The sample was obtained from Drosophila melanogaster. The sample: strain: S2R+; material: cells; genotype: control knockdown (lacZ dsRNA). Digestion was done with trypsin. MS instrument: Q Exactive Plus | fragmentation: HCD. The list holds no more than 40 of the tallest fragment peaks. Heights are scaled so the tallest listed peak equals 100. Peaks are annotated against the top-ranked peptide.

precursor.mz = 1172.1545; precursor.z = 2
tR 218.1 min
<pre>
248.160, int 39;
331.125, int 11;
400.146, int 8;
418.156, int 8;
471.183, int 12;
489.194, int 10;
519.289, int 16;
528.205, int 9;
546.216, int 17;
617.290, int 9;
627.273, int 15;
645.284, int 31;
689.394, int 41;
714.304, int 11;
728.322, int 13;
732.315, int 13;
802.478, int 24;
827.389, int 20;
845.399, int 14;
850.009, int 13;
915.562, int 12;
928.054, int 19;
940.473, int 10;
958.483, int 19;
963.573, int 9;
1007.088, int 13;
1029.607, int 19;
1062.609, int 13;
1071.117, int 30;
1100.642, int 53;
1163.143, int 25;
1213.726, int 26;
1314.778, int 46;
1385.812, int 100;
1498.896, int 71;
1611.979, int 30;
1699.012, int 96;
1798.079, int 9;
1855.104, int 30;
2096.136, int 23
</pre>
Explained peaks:
mz,ion
248.160,y2
519.289,y4
689.394,y6
802.478,y7
915.562,y8
1029.607,y9
1100.642,y10
1213.726,y11
1314.778,y12
1385.812,y13
1498.896,y14
1611.979,y15
1699.012,y16
850.009,y16++
1798.079,y17
1855.104,y18
928.054,y18++
963.573,y19++
1007.088,y20++
1071.117,y21++
331.125,b3
418.156,b4
489.194,b5
546.216,b6
645.284,b7
732.315,b8
845.399,b9
958.483,b10
2096.136,b21
1062.609,y21-NH3++
400.146,b4-H2O
471.183,b5-H2O
528.205,b6-H2O
627.273,b7-H2O
714.304,b8-H2O
827.389,b9-H2O
940.473,b10-H2O
617.290,a7
1163.143,precursor-H2O++
Candidate: SDQSAGVSLIATIANILGLRDTK (confidence 0.90)
Modifications: none
Elemental formula: C100H175N29O35
Calculated mass: 2342.2805 Da
Bonds covered: 18 of 22